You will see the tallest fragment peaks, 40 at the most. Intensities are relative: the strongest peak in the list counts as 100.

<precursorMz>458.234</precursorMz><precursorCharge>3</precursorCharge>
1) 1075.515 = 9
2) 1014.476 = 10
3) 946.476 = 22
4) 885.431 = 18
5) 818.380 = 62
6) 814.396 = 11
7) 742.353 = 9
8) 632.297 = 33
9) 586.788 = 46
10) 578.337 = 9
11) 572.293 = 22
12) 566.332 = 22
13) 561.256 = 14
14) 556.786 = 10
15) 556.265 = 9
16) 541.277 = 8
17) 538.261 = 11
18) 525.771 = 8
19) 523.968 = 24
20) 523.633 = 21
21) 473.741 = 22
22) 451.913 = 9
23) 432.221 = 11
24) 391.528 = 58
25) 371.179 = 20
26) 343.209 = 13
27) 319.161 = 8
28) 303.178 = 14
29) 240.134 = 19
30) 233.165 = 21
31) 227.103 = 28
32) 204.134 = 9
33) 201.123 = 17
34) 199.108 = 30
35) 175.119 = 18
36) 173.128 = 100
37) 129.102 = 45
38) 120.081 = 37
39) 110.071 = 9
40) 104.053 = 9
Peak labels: 173.128: a2; 175.119: y1; 199.108: internal PE-CO; 201.123: b2; 227.103: internal PE; 303.178: y2; 391.528: y9+++; 432.221: y3; 473.741: y7++; 538.261: y8++; 541.277: internal PEKW; 586.788: y9++; 632.297: y5; 818.380: y6; 946.476: y7; 1075.515: y8
Candidates:
1. SLPEKWAEEQR - 0.99
Molecular formula: C60H93N17O20; Theoretical neutral mass: 1371.6783 Da; Explained intensity: 56%; Bond coverage: 8 of 10; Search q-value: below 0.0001; Protein: Putative ATP-binding protein (Amuc_0350, B2UMY3); Location: 57-67; Taxon: Akkermansia muciniphila; Residues the ladder does not order: S1-L2, A7-E8

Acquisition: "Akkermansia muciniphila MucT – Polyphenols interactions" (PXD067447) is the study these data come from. Organism: Akkermansia muciniphila ATCC BAA-835. Conditions of this sample: strain: MucT (ATCC BAA-835); material: cells; medium: basal medium; treatment: vehicle control; time: 12 h. Cleavage enzyme: trypsin. Instrument: Orbitrap Exploris 480 (fragmentation by HCD).